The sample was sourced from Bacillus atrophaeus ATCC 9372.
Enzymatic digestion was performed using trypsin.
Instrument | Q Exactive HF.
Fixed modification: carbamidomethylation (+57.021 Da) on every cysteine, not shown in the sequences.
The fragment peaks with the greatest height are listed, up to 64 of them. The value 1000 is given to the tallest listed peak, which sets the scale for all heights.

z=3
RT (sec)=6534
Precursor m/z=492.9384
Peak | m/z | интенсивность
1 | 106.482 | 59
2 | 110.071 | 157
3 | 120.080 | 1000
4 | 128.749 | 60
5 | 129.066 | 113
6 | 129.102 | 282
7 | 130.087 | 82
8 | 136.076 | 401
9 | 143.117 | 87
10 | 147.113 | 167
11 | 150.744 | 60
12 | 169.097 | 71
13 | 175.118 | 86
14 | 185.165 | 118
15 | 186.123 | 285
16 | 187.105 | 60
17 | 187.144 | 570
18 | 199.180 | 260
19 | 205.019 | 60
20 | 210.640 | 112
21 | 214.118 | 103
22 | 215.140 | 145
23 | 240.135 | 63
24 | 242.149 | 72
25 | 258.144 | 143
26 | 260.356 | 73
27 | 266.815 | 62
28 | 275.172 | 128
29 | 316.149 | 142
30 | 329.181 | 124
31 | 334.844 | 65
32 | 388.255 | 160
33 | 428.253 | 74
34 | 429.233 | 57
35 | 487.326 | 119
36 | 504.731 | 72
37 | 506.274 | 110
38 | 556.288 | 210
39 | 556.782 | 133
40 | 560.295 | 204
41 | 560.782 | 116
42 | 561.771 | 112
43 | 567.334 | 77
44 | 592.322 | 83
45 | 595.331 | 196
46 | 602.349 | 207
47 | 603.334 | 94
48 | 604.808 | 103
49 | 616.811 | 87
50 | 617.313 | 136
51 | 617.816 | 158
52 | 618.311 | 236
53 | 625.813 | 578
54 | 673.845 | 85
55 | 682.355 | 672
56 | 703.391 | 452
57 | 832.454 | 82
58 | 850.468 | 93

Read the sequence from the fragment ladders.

In neutral form, the 3+ precursor at m/z 492.9384 has a mass of 1475.793 Da.

We read the y series from the C-terminus, starting from water plus a proton (19.018):
y1 147.113: +128.095 = K
y2 275.172: +128.059 = Q
y3 388.255: +113.083 = L/I
y4 487.326: +99.071 = V
y5 602.349: +115.023 = D
y6 703.391: +101.042 = T
y7 850.468: +147.077 = F
Delta mass, final y ion to intact peptide (MH+): 626.33 = a stretch that the mass alone does not identify

b series, reading in from the N-terminus, initial value a proton (1.007):
b2 215.140: +214.133 = a mass that would fit L/I + T
b3 329.181: +114.041 = N
b4 428.253: +99.072 = V

The complement of y 850.468 lies 199.09 from b 428.253: a mass that would fit A + Q

Partial sequence: [gap 214.133]NV[gap 199.09]FTDVLQK. L = Leu or Ile.

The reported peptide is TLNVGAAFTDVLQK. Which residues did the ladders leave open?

214.133: TL, 214.132 by calculation
199.09: GAA, 199.096 by calculation
The whole peptide comes to 1475.798 Da, against 1475.793 measured.

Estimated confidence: 0.99
Peak identities: immonium F (120.080); a2 (187.144); y6 (703.391); y1-H2O (129.102); y5 (602.349); y1 (147.113); y3 (388.255); b2 (215.140); y2-NH3 (258.144); internal TDV (316.149); y2 (275.172); b3 (329.181); y4 (487.326); y7 (850.468); y1-NH3 (130.087); y7-H2O (832.454); b4 (428.253); internal TDVL (429.233)